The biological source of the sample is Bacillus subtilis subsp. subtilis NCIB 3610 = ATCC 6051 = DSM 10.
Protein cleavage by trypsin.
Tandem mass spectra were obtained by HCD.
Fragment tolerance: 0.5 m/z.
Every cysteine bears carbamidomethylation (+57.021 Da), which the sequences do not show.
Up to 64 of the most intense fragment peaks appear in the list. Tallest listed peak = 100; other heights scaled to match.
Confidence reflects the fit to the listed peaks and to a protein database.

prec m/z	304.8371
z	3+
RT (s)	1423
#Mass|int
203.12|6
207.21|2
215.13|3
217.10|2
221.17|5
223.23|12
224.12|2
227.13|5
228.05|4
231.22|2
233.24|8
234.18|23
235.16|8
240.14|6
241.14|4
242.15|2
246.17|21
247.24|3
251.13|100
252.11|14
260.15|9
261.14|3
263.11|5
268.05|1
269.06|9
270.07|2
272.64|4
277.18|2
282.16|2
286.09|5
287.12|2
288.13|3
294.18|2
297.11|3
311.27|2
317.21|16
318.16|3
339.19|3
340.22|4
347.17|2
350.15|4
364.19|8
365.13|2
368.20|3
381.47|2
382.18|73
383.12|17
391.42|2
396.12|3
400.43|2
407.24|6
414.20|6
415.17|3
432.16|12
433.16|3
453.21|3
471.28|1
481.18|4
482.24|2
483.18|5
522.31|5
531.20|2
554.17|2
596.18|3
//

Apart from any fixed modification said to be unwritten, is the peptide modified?
Negative.

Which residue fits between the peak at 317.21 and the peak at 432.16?
The two peaks differ by 114.95; this matches aspartate (D), residue mass 115.03.

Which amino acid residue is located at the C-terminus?
That is lysine (K).

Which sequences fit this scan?
IHMVDAVK
P(correct): 0.99

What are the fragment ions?
223.23 a2; 246.17 y2; 251.13 b2; 317.21 y3; 364.19 b3-H2O; 365.13 b3-H2O 13C; 382.18 b3; 383.12 b3 13C; 432.16 y4; 433.16 y4 13C; 481.18 b4; 482.24 b4 13C; 531.20 y5; 596.18 b5

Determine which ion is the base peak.
m/z 251.13 is labelled b2, which refers to the first 2 residues (IH), charge 1+.

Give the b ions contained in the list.
b2, b3, b4 and b5.

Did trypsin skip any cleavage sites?
Zero missed sites.